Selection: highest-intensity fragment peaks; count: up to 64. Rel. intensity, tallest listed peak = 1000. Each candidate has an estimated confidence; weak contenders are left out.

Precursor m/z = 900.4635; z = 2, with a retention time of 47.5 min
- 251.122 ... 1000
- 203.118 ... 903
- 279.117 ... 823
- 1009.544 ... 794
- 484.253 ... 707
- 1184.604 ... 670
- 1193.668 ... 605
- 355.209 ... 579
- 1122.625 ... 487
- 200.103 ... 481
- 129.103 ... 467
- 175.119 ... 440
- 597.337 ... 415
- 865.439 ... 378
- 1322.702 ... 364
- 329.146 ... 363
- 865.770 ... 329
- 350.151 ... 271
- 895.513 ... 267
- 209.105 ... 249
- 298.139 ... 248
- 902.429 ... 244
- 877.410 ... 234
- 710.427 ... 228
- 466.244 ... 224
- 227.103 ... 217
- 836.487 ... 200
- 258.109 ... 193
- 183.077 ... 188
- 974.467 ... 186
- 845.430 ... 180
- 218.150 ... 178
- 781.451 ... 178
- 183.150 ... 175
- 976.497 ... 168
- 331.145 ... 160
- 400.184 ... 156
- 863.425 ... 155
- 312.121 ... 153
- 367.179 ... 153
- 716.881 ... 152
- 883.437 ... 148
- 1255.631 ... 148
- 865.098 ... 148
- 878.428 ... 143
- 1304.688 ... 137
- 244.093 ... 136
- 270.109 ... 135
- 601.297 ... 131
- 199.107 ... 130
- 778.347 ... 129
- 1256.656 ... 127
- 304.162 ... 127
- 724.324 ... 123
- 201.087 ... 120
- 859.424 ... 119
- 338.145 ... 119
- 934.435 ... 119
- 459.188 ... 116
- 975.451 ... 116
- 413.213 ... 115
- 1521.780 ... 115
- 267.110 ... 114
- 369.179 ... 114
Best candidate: FMAQEAINNALIEHAK
Confidence: high, 99%
Mods: none | Mass error: +4.9 ppm | Intensity explained: 58% | Bond coverage: 13 of 15 | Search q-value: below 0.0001 | From protein: Uroporphyrinogen-III C-methyltransferase (cobA, A0ABY6I2D4) | Species: Streptomyces peucetius | Order not shown by the fragments: F1-M2, A15-K16
Labelled peaks: 129.10 is y1-H2O; 183.08 is internal-EA-H2O; 200.10 is internal-AQ; 201.09 is internal-EA; 209.11 is internal-HA; 218.15 is y2; 251.12 is a2; 258.11 is internal-QE; 267.11 is internal-EH; 279.12 is b2; 329.15 is internal-AQE; 331.15 is internal-MAQ; 338.15 is internal-EHA; 350.15 is b3; 355.21 is y3; 400.18 is internal-AQEA; 413.21 is internal-AINN; 466.24 is y4-H2O; 484.25 is y4; 597.34 is y5; 710.43 is y6; 716.88 is y13-H2O(2+); 781.45 is y7; 895.51 is y8; 1009.54 is y9; 1122.63 is y10; 1193.67 is y11; 1304.69 is y12-H2O; 1322.70 is y12

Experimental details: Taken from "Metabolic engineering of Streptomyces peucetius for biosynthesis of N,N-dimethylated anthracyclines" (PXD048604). The sample is from Streptomyces peucetius subsp. caesius. Enzyme used for proteolysis: trypsin. Acquired on Q Exactive HF with HCD.